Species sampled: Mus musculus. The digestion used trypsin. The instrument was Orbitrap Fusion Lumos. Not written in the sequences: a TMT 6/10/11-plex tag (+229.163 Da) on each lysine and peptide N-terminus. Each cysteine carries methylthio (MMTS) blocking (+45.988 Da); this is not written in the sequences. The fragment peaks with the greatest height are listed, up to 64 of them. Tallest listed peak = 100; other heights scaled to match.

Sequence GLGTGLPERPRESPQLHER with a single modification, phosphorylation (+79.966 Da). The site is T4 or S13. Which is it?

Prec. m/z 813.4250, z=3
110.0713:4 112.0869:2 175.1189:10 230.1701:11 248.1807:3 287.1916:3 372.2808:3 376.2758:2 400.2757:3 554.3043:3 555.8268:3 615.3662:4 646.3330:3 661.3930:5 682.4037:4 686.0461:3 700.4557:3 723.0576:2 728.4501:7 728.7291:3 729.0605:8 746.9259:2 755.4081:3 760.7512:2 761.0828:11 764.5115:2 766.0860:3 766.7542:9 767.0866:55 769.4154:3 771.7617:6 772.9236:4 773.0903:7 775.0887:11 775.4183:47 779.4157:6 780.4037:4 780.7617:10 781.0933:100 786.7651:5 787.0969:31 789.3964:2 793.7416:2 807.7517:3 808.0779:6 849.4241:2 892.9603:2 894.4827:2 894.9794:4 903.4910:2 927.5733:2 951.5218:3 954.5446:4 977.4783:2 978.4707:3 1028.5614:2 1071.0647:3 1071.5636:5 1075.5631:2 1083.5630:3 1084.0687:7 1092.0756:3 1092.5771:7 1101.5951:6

Modification at S13 explains b11++ at 682.4037, b6 at 728.4501 and b8 at 954.5446; modification at T4 does not. The modification is placed on S13, which gives GLGTGLPERPRES(ph)PQLHER.

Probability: 99%
Labelled peaks: 110.0713 = imm(H), 112.0869 = imm(R-NH3), 175.1189 = y1, 230.1701 = tag ion, 287.1916 = b1, 372.2808 = a2, 400.2757 = b2, 554.3043 = y4, 555.8268 = b9++, 615.3662 = b5, 682.4037 = b11++, 700.4557 = a6, 728.4501 = b6, 746.9259 = b12++, 779.4157 = y6, 780.7617 = p-H3PO4+++, 807.7517 = p-NH3+++, 954.5446 = b8, 977.4783 = y8-H3PO4